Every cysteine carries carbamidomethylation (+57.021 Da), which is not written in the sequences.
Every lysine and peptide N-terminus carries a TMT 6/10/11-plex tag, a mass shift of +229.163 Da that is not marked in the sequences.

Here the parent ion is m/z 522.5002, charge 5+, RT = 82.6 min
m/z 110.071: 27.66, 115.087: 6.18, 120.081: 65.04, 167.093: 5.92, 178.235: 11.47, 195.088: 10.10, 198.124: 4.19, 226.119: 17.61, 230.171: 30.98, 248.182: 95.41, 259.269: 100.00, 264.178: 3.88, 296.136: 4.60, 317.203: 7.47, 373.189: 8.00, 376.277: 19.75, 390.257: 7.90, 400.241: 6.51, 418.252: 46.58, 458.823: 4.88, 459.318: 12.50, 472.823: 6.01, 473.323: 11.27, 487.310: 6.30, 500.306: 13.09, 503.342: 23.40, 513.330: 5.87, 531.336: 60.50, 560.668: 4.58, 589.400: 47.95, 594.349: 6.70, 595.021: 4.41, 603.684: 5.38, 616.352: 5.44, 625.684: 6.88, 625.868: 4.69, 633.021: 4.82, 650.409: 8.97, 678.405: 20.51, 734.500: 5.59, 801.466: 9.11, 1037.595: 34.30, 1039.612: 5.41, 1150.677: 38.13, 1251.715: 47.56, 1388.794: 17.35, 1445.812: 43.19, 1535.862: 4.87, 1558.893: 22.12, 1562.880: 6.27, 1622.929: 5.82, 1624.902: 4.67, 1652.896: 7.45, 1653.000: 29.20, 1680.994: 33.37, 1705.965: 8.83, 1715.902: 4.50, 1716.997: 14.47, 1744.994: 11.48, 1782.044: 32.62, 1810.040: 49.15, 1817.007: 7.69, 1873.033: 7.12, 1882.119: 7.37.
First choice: STIFPQFIGHTIAVYDGRK (99%)
Mods: only the fixed ones; Formula: C116[13C]8H192N28[15N]2O31; Theoretical neutral mass: 2607.4579 Da; Mass error: +2.6 ppm; Share of listed intensity explained: 50%; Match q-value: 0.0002; Protein: Small ribosomal subunit protein uS19 (rpsS, P21476); Species: Bacillus subtilis; Neutral mass: 2607.465 Da
Annotation:
y1 376.277
y3 589.400
y7 1037.595
y8 1150.677
y10 1388.794
y11 1445.812
y12 1558.893
y13 1705.965
b1 317.203
b2 418.252
b3 531.336
b4 678.405
y14-NH3 1817.007
b2-H2O 400.241
b3-H2O 513.330
b13-H2O 1624.902
a2 390.257
a3 503.342
a4 650.409
internal GH-CO 167.093
internal GH 195.088
internal PQ-CO 198.124
internal PQ 226.119
internal GHT 296.136
internal FPQ 373.189
imm(H) 110.071
imm(F) 120.081
cleaved tag 230.171

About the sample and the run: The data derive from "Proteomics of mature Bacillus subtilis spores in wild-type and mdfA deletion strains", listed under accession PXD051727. The sample was sourced from Bacillus subtilis PY79. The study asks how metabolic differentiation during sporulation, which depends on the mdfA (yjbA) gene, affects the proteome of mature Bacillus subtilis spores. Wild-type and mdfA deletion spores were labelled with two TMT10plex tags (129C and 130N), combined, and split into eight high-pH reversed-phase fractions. Sample details: strain: PY79; material: mature spores; extract: high pH reversed-phase peptide fraction; fraction: 8. The protease used was trypsin. The spectra were recorded on Orbitrap Fusion.